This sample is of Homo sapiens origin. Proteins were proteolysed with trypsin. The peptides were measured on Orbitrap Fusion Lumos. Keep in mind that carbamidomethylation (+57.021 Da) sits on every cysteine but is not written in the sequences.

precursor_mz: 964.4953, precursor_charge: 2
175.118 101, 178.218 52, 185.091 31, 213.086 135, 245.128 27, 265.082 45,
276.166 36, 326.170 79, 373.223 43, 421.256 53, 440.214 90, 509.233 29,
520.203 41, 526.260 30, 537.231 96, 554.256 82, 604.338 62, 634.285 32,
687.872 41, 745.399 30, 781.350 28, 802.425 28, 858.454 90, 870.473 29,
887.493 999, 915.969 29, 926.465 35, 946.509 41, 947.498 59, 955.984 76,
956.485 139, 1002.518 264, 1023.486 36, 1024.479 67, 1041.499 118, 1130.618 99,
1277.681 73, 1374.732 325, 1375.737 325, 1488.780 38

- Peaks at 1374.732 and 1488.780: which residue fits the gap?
  It works out to 114.048, which fits asparagine (N) (residue mass 114.043).

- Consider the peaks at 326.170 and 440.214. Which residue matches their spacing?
  A gap of 114.044 fits asparagine (N), residue mass 114.043.

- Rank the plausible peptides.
  #1 PDLNNPFKDPSVTQVTR (near certain)

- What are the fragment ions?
  887.493 (y8), 1375.737 (y12+i), 1374.732 (y12), 1002.518 (y9), 956.485 (p-17(2+)+i), 213.086 (b2), 1041.499 (b9), 175.118 (y1), 1130.618 (y10), 537.231 (b5-17), 440.214 (b4), 858.454 (y15(2+)), 554.256 (b5), 326.170 (b3), 955.984 (p-17(2+)), 1277.681 (y11), 1024.479 (b9-17), 604.338 (y5), 373.223 (internal PFK), 687.872 (y12(2+)), 1488.780 (y13), 276.166 (y2), 1023.486 (b9-18), 926.465 (b8), 634.285 (b6-17), 185.091 (a2), 526.260 (a5), 915.969 (y16(2+)), 870.473 (y8-17), 781.350 (b7-17), 245.128 (internal PF)

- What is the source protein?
  Secretory carrier-associated membrane protein 1 (SCAMP1, O15126), residues 12 to 28.

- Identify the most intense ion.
  mz=887.493; ion=y8; description=the last 8 residues (PSVTQVTR), charge 1+

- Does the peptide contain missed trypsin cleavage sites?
  missed=1; after K8.

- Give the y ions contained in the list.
  y1, y2, y5, y8, y9, y10, y11, y12, y13, y15 and y16.